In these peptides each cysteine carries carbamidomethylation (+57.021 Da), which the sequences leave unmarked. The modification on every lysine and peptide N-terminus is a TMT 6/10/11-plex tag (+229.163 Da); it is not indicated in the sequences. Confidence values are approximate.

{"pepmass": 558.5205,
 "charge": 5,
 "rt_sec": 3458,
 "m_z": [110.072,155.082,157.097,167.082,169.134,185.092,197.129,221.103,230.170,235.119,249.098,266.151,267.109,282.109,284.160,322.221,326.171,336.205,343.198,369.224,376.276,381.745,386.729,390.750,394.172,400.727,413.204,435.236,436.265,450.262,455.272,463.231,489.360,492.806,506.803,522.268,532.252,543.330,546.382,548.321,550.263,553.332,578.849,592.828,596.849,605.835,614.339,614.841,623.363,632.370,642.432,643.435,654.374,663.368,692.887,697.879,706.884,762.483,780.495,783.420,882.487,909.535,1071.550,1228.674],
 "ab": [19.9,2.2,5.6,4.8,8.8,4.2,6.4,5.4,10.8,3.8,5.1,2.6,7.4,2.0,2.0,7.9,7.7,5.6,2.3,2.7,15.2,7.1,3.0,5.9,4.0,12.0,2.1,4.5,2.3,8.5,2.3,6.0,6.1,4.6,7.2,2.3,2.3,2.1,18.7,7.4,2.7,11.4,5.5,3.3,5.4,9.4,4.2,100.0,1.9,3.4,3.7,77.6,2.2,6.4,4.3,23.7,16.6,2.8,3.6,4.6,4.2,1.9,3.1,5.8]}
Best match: LGRDEVLTDPSLASPVEHPGLK, 99%
PTMs: only the fixed ones
Mass error: +4.5 ppm
Explained intensity: 87%
Protein match: Cardiomyopathy-associated protein 5 (Cmya5, Q70KF4)
Protein's organism: Mus musculus
Measured neutral mass: 2787.566 Da
Fragment matches:
m/z 110.072: immonium H
m/z 155.082: PG internal
m/z 157.097: PS-CO internal
m/z 167.082: PS-H2O internal
m/z 169.134: PV-CO internal
m/z 185.092: PS internal
m/z 197.129: PV internal
m/z 230.170: intact tag
m/z 235.119: HP internal
m/z 249.098: EH-H2O internal
m/z 266.151: SPV-H2O internal
m/z 267.109: EH internal
m/z 284.160: SPV internal
m/z 322.221: y4++
m/z 326.171: PVE internal
m/z 336.205: b4++
m/z 369.224: y8+++
m/z 376.276: y1
m/z 390.750: y5++
m/z 400.727: b5++
m/z 413.204: DPSL internal
m/z 450.262: b6++
m/z 455.272: y6++
m/z 463.231: PVEH internal
m/z 489.360: y2
m/z 506.803: b7++
m/z 546.382: y3
m/z 548.321: b8-H2O++
m/z 553.332: y8++
m/z 596.849: y9++
m/z 605.835: b9-H2O++
m/z 614.841: b9++
m/z 623.363: y10-H2O++
m/z 632.370: y10++
m/z 643.435: y4
m/z 654.374: b4-NH3
m/z 663.368: b10++
m/z 697.879: b11-H2O++
m/z 706.884: b11++
m/z 780.495: y5
m/z 783.420: b5-NH3
m/z 882.487: b6-NH3
m/z 909.535: y6
m/z 1228.674: b9

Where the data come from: The sample was sourced from Mus musculus. Recorded for this sample: material: skeletal muscle. Digest: trypsin. Which instrument? Q Exactive HF.